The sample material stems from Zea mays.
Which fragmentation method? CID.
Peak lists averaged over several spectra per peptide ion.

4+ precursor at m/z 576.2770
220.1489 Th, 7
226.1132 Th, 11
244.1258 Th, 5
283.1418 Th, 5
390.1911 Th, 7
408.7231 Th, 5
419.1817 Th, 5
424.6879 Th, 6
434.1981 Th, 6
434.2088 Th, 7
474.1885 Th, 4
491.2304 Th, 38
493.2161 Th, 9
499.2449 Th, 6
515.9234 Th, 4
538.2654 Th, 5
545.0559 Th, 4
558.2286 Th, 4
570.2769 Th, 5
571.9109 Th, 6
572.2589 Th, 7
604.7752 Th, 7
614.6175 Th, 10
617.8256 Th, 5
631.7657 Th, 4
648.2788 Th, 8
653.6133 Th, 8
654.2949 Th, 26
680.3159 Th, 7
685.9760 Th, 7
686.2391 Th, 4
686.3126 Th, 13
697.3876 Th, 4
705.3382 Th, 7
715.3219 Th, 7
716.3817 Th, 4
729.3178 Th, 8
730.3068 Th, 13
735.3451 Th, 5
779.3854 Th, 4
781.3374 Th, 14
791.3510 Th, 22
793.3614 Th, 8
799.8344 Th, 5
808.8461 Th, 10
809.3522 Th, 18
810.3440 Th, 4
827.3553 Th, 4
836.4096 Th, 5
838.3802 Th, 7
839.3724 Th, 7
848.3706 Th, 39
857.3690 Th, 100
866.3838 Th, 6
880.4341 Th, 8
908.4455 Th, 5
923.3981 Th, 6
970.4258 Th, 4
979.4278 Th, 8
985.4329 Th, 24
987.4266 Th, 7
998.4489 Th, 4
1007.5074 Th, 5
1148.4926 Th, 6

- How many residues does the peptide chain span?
  Number of residues: 19.

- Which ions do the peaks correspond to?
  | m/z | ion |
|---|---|
| 434.2088 | y3 |
| 491.2304 | y4 |
| 654.2949 | y5 |
| 791.3510 | y6 |
| 848.3706 | y7 |
| 424.6879 | y7++ |
| 985.4329 | y8 |
| 493.2161 | y8++ |
| 1148.4926 | y9 |
| 648.2788 | y10++ |
| 808.8461 | y13++ |
| 857.3690 | y14++ |
| 571.9109 | y14+++ |
| 614.6175 | y15+++ |
| 685.9760 | y17+++ |
| 1007.5074 | b9 |
| 799.8344 | y13-H2O++ |
| 970.4258 | y16-NH3++ |
| 244.1258 | DK internal |
| 419.1817 | PGTY internal |
| 474.1885 | YFY internal |
| 729.3178 | PGTYFY internal |
| 686.3126 | y17+++ isotope |
| 809.3522 | y13++ isotope |

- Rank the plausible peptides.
  1) FVVDKPGTYFYHGHYGMQR | 99%

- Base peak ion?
  Ion y14++ is the peak at m/z 857.3690: the last 14 residues (PGTYFYHGHYGMQR), charge 2+.